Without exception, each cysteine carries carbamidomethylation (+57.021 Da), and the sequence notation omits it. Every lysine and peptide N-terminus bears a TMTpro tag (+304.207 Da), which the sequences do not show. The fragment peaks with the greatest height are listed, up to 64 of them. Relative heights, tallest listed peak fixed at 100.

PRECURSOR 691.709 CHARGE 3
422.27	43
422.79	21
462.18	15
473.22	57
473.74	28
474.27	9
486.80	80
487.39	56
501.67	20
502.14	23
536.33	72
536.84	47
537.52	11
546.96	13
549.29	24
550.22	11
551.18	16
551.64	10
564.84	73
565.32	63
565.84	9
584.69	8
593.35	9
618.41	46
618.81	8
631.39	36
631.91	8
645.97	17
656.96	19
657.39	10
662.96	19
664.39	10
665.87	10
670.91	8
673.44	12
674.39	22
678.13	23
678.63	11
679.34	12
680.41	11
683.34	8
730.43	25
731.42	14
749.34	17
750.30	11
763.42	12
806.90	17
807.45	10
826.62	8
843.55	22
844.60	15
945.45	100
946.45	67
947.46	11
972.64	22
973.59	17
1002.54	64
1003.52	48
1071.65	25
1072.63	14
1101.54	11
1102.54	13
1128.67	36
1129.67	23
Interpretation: LLAAGIEVGPVAESGDDR
P(correct): 0.99
Alternatives: none
Elemental formula: C83[13C]7H150N22[15N]2O31; Theoretical neutral mass: 2072.1074 Da; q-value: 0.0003; Protein match: DNA primase/polymerase bifunctional N-terminal domain-containing protein (KY5_2278c, A0A291Q703); Position in protein: 125-142; Observed mass: 2072.105 Da; Stretches of unproven order: L1-A4, P10-V11, G15-R18
Fragment annotation:
462.18 → y4
473.22 → y9^2+
501.67 → y10^2+
549.29 → y5
550.22 → y5 13C
551.18 → y11^2+
564.84 → b9^2+
662.96 → b11^2+
673.44 → b4
678.13 → y6
730.43 → b5
731.42 → b5 13C
749.34 → y7
843.55 → b6
844.60 → b6 13C
945.45 → y9
946.45 → y9 13C
972.64 → b7
973.59 → b7 13C
1002.54 → y10
1003.52 → y10 13C
1071.65 → b8
1072.63 → b8 13C
1101.54 → y11
1128.67 → b9
1129.67 → b9 13C

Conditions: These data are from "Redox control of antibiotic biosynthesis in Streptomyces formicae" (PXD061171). The sample originates from Streptomyces formicae. Recorded for this sample: material: whole-cell biomass; medium: SFM agar; time: 5 days growth. Digested with trypsin. The measurements used Orbitrap Eclipse as the mass spectrometer and CID for fragmentation. MS2 resolution: low (0.5 m/z tolerance).